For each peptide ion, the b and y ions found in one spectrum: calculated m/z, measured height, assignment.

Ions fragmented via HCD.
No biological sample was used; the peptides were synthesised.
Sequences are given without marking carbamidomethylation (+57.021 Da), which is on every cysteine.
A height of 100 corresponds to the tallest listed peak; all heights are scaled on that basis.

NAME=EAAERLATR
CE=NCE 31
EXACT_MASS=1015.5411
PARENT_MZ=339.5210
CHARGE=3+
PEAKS
ion 175.119: 36 "y_1"
ion 201.087: 3 "b_2"
ion 276.167: 10 "y_2"
ion 308.698: 23 "y_5 2+"
ion 347.204: 17 "y_3"
ion 373.219: 41 "y_6 2+"
ion 408.738: 100 "y_7 2+"
ion 460.288: 13 "y_4"

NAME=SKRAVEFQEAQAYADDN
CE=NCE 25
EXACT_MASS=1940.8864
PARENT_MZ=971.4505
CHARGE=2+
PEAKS
ion 434.152: 22 "y_4"
ion 542.341: 22 "b_5"
ion 597.215: 33 "y_5"
ion 637.828: 22 "b_11 2+"
ion 668.252: 22 "y_6"
ion 671.383: 22 "b_6"
ion 673.347: 67 "b_12 2+"
ion 754.878: 100 "b_13 2+"
ion 790.397: 56 "b_14 2+"
ion 818.452: 22 "b_7"
ion 847.910: 100 "b_15 2+"
ion 905.424: 78 "b_16 2+"
ion 946.510: 22 "b_8"
ion 1075.553: 33 "b_9"
ion 1146.590: 33 "b_10"
ion 1274.649: 44 "b_11"
ion 1345.686: 56 "b_12"
ion 1508.749: 11 "b_13"

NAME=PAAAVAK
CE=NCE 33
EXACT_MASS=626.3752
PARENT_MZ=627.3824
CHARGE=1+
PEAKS
ion 147.113: 4 "y_1"
ion 169.097: 12 "b_2"
ion 218.150: 9 "y_2"
ion 240.134: 40 "b_3"
ion 311.171: 100 "b_4"
ion 317.218: 15 "y_3"
ion 388.255: 10 "y_4"
ion 410.240: 43 "b_5"
ion 459.293: 11 "y_5"
ion 481.277: 17 "b_6"
ion 530.330: 4 "y_6"

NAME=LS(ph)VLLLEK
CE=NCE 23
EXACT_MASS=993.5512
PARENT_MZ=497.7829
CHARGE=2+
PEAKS
ion 147.113: 24 "y_1"
ion 276.155: 30 "y_2"
ion 281.090: 49 "b_2"
ion 357.742: 6 "y_6 2+"
ion 380.158: 10 "b_3"
ion 389.239: 48 "y_3"
ion 493.242: 17 "b_4"
ion 502.324: 56 "y_4"
ion 606.326: 9 "b_5"
ion 615.408: 91 "y_5"
ion 714.476: 88 "y_6"
ion 848.453: 6 "b_7"
ion 881.474: 100 "y_7"

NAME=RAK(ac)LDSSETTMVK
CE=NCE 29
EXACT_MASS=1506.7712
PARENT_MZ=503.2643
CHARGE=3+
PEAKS
ion 147.113: 49 "y_1"
ion 199.629: 27 "b_3 2+"
ion 246.181: 19 "y_2"
ion 313.685: 14 "b_5 2+"
ion 357.201: 18 "b_6 2+"
ion 377.222: 13 "y_3"
ion 398.251: 100 "b_3"
ion 478.269: 24 "y_4"
ion 511.335: 45 "b_4"
ion 579.317: 70 "y_5"
ion 626.362: 65 "b_5"
ion 708.360: 43 "y_6"
ion 713.394: 19 "b_6"
ion 795.392: 37 "y_7"
ion 800.426: 14 "b_7"
ion 882.424: 24 "y_8"
ion 929.469: 6 "b_8"
ion 997.451: 6 "y_9"

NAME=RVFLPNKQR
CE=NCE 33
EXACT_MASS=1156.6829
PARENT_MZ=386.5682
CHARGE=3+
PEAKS
ion 175.119: 25 "y_1"
ion 216.140: 1 "y_3 2+"
ion 256.177: 25 "b_2"
ion 273.161: 2 "y_4 2+"
ion 303.178: 22 "y_2"
ion 321.688: 15 "y_5 2+"
ion 403.245: 100 "b_3"
ion 431.272: 28 "y_3"
ion 516.329: 68 "b_4"
ion 545.315: 44 "y_4"
ion 642.368: 53 "y_5"
ion 727.425: 4 "b_6"
ion 755.452: 1 "y_6"

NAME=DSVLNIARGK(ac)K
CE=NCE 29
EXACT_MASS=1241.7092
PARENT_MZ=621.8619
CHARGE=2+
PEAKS
ion 147.113: 14 "y_1"
ion 203.066: 18 "b_2"
ion 302.135: 53 "b_3"
ion 317.218: 3 "y_2"
ion 357.735: 1 "y_6 2+"
ion 374.240: 11 "y_3"
ion 414.756: 15 "y_7 2+"
ion 415.219: 13 "b_4"
ion 471.298: 56 "y_8 2+"
ion 520.832: 35 "y_9 2+"
ion 529.262: 10 "b_5"
ion 530.341: 11 "y_4"
ion 564.348: 47 "y_10 2+"
ion 601.378: 54 "y_5"
ion 642.346: 7 "b_6"
ion 714.462: 33 "y_6"
ion 828.505: 100 "y_7"
ion 869.484: 8 "b_8"
ion 926.505: 4 "b_9"
ion 941.589: 61 "y_8"
ion 1040.657: 4 "y_9"
ion 1096.611: 17 "b_10"

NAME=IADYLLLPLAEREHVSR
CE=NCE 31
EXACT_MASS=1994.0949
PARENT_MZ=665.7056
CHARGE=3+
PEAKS
ion 175.119: 7 "y_1"
ion 185.128: 22 "b_2"
ion 262.151: 1 "y_2"
ion 300.155: 30 "b_3"
ion 463.219: 15 "b_4"
ion 498.278: 5 "y_4"
ion 576.303: 9 "b_5"
ion 597.323: 49 "y_10 2+"
ion 653.865: 52 "y_11 2+"
ion 689.387: 5 "b_6"
ion 710.407: 100 "y_12 2+"
ion 766.949: 60 "y_13 2+"
ion 783.422: 1 "y_6"
ion 848.481: 42 "y_14 2+"
ion 905.994: 90 "y_15 2+"
ion 941.513: 51 "y_16 2+"
ion 1193.639: 1 "y_10"

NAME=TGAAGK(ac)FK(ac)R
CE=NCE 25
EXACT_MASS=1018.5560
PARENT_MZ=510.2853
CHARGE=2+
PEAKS
ion 159.076: 37 "b_2"
ion 175.119: 13 "y_1"
ion 230.114: 62 "b_3"
ion 301.151: 24 "b_4"
ion 331.703: 2 "y_4 2+"
ion 345.224: 9 "y_2"
ion 358.172: 3 "b_5"
ion 360.214: 10 "y_5 2+"
ion 395.732: 30 "y_6 2+"
ion 431.251: 39 "y_7 2+"
ion 459.761: 16 "y_8 2+"
ion 492.293: 40 "y_3"
ion 528.278: 8 "b_6"
ion 662.398: 18 "y_4"
ion 675.346: 2 "b_7"
ion 719.420: 100 "y_5"
ion 790.457: 65 "y_6"
ion 845.452: 5 "b_8"
ion 861.494: 18 "y_7"
ion 918.516: 8 "y_8"

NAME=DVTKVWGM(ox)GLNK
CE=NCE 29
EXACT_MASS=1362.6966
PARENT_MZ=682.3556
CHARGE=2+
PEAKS
ion 147.113: 21 "y_1"
ion 215.103: 26 "b_2"
ion 261.156: 32 "y_2"
ion 316.150: 26 "b_3"
ion 431.261: 11 "y_4"
ion 444.245: 21 "b_4"
ion 524.784: 32 "y_9 2+"
ion 543.314: 74 "b_5"
ion 575.308: 58 "y_10 2+"
ion 578.297: 5 "y_5"
ion 624.842: 16 "y_11 2+"
ion 635.318: 53 "y_6"
ion 729.393: 16 "b_6"
ion 821.397: 100 "y_7"
ion 920.466: 63 "y_8"
ion 1048.561: 16 "y_9"
ion 1149.609: 11 "y_10"

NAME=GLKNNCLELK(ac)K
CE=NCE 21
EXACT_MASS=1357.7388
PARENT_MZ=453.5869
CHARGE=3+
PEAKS
ion 147.113: 6 "y_1"
ion 171.113: 9 "b_2"
ion 264.150: 5 "b_5 2+"
ion 280.176: 2 "y_4 2+"
ion 299.208: 2 "b_3"
ion 317.218: 10 "y_2"
ion 336.718: 4 "y_5 2+"
ion 344.166: 21 "b_6 2+"
ion 400.708: 6 "b_7 2+"
ion 413.251: 4 "b_4"
ion 416.733: 6 "y_6 2+"
ion 430.302: 36 "y_3"
ion 465.229: 4 "b_8 2+"
ion 527.294: 8 "b_5"
ion 530.776: 1 "y_8 2+"
ion 559.345: 100 "y_4"
ion 594.824: 74 "y_9 2+"
ion 606.824: 1 "b_10 2+"
ion 672.429: 33 "y_5"
ion 687.324: 24 "b_6"
ion 800.408: 4 "b_7"
ion 832.460: 1 "y_6"
ion 929.451: 1 "b_8"
ion 1060.546: 2 "y_8"

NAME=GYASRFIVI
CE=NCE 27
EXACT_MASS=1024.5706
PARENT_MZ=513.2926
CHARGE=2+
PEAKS
ion 132.102: 40 "y_1"
ion 221.092: 21 "b_2"
ion 231.170: 34 "y_2"
ion 292.129: 4 "b_3"
ion 341.669: 5 "b_6 2+"
ion 398.211: 6 "b_7 2+"
ion 447.745: 3 "b_8 2+"
ion 535.262: 8 "b_5"
ion 647.424: 3 "y_5"
ion 682.331: 22 "b_6"
ion 734.456: 20 "y_6"
ion 795.415: 100 "b_7"
ion 805.493: 67 "y_7"
ion 894.483: 75 "b_8"

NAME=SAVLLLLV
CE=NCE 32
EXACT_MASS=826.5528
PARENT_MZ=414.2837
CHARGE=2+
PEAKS
ion 118.086: 24 "y_1"
ion 231.170: 11 "y_2"
ion 258.145: 37 "b_3"
ion 371.229: 100 "b_4"
ion 484.313: 95 "b_5"
ion 597.397: 44 "b_6"
ion 710.481: 7 "b_7"

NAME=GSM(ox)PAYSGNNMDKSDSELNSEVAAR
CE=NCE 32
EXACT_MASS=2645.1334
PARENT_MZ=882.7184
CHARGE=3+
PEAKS
ion 145.061: 2 "b_2"
ion 175.119: 13 "y_1"
ion 246.156: 7 "y_2"
ion 292.096: 17 "b_3"
ion 317.193: 15 "y_3"
ion 389.149: 2 "b_4"
ion 416.262: 15 "y_4"
ion 460.186: 6 "b_5"
ion 545.304: 7 "y_5"
ion 623.249: 2 "b_6"
ion 632.336: 21 "y_6"
ion 703.350: 7 "y_13 2+"
ion 746.379: 32 "y_7"
ion 760.863: 4 "y_14 2+"
ion 826.383: 4 "y_15 2+"
ion 859.463: 24 "y_8"
ion 940.426: 6 "y_17 2+"
ion 968.937: 15 "y_18 2+"
ion 988.506: 12 "y_9"
ion 1012.453: 38 "y_19 2+"
ion 1075.538: 27 "y_10"
ion 1093.985: 35 "y_20 2+"
ion 1129.503: 14 "y_21 2+"
ion 1165.481: 2 "b_22 2+"
ion 1178.030: 100 "y_22 2+"
ion 1190.565: 14 "y_11"
ion 1277.597: 32 "y_12"
ion 1405.692: 13 "y_13"
ion 1520.719: 10 "y_14"
ion 1651.759: 4 "y_15"